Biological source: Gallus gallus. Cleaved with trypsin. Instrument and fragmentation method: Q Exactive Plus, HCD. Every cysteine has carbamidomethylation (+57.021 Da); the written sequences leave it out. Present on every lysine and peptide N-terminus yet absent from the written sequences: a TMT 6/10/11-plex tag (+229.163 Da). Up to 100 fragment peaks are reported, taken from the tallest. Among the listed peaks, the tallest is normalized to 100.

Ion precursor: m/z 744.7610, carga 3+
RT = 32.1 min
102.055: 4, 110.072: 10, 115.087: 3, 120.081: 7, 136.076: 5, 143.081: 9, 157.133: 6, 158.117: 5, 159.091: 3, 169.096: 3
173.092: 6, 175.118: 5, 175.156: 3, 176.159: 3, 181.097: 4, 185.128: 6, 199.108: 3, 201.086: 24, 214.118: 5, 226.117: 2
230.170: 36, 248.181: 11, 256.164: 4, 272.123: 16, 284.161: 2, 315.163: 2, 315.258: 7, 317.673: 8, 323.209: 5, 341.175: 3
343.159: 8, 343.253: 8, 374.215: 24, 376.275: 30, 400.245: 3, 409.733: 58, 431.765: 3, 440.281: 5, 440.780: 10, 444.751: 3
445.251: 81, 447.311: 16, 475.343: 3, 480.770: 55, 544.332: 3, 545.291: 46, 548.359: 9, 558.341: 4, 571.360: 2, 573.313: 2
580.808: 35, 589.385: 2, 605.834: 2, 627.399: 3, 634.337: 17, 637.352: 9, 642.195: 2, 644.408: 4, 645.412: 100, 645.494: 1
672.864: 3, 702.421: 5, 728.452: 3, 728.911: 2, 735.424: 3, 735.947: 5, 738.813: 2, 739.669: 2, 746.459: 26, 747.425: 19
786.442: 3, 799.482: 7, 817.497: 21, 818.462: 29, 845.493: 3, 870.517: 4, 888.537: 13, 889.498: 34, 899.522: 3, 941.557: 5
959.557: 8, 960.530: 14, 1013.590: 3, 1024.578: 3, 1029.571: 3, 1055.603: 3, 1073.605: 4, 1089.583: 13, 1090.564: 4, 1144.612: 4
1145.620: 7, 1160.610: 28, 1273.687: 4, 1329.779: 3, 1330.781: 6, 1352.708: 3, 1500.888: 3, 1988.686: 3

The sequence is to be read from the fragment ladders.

The precursor ion at m/z 744.7610 carries charge 3+, so its neutral mass is 2231.261 Da.

y ions: C-terminus first, starting mass water plus a proton (19.018):
y1 376.275: +357.257 = K(+229.16)
y2 447.311: +71.036 = A
y3 548.359: +101.048 = T
y4 645.412: +97.053 = P
y5 746.459: +101.047 = T
y6 817.497: +71.038 = A
y7 888.537: +71.040 = A
What remains between the final y ion and the whole peptide (MH+)? 1343.73 = a gap that this step does not resolve

b series, N-terminal end first, starting from the mass of a proton (1.007):
b ion 634.337: +633.330 = a gap that this step does not resolve
b ion 747.425: +113.088 = L/I
b ion 818.462: +71.037 = A
b ion 889.498: +71.036 = A
b ion 960.530: +71.032 = A
b ion 1089.583: +129.053 = E
b ion 1160.610: +71.027 = A
b ion 1273.687: +113.077 = L/I

The complement of y 888.537 lies 71.05 from b 1273.687: A

These steps get as far as [633.330 Da]LAAAEALAAATPTAK, leaving the gaps open. L is written for L/I.

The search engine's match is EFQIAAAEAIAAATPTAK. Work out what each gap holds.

Gap 633.330 -> (tmt)-EFQ (633.333)
Whole peptide: calculated 2231.257 Da, measured 2231.261.

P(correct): 99%
Annotated peaks:
645.41,y4
230.17,tag ion
889.50,b6
376.28,y1
818.46,b5
1160.61,b9
746.46,y5
817.50,y6
747.43,b4
634.34,b3
447.31,y2
272.12,int. AAE
960.53,b7
888.54,y7
1089.58,b8
548.36,y3
343.16,int. AAAE
799.48,y6-H2O
120.08,imm(F)
323.21,y4++
941.56,y8-H2O
214.12,int. AAA
1273.69,b10
870.52,y7-H2O
102.06,imm(E)
256.16,int. IAA
728.45,y5-H2O
627.40,y4-H2O
400.25,y6-H2O++
315.16,int. AAAT